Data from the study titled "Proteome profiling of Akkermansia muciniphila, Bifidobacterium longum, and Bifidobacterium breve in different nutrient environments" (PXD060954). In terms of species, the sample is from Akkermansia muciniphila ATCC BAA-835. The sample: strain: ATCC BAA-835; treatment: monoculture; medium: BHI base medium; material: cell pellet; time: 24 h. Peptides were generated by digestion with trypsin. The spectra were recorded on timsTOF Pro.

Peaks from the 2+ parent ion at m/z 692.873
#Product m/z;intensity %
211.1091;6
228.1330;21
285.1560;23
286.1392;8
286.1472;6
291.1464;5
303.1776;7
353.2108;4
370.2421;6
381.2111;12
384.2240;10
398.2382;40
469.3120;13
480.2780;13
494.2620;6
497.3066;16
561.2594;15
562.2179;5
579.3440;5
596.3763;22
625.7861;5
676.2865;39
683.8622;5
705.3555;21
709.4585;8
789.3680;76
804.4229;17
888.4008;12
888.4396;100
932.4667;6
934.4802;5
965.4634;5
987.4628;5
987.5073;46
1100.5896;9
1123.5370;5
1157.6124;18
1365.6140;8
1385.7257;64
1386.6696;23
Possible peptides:
- NLGLVVIDEEQR (high, 99%)
Mods: none
Theoretical neutral mass: 1383.7358 Da
Cleavages seen: 8 of 11
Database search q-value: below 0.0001
Protein match: Transcription-repair-coupling factor (mfd, A0A6N2TLU5)
Protein's organism: Akkermansia muciniphila
Precursor neutral mass: 1383.731 Da
Stretches of unproven order: N1-L2, Q11-R12
Identified fragments: 211.1091 [b2-NH3] | 228.1330 [b2] | 285.1560 [b3] | 286.1472 [y2-NH3] | 303.1776 [y2] | 370.2421 [a4] | 381.2111 [b4-NH3] | 398.2382 [b4] | 469.3120 [a5] | 480.2780 [b5-NH3] | 494.2620 [y8++] | 497.3066 [b5] | 561.2594 [y4] | 579.3440 [b6-NH3] | 596.3763 [b6] | 676.2865 [y5] | 683.8622 [prec-H2O++] | 709.4585 [b7] | 789.3680 [y6] | 888.4396 [y7] | 987.5073 [y8] | 1100.5896 [y9] | 1157.6124 [y10]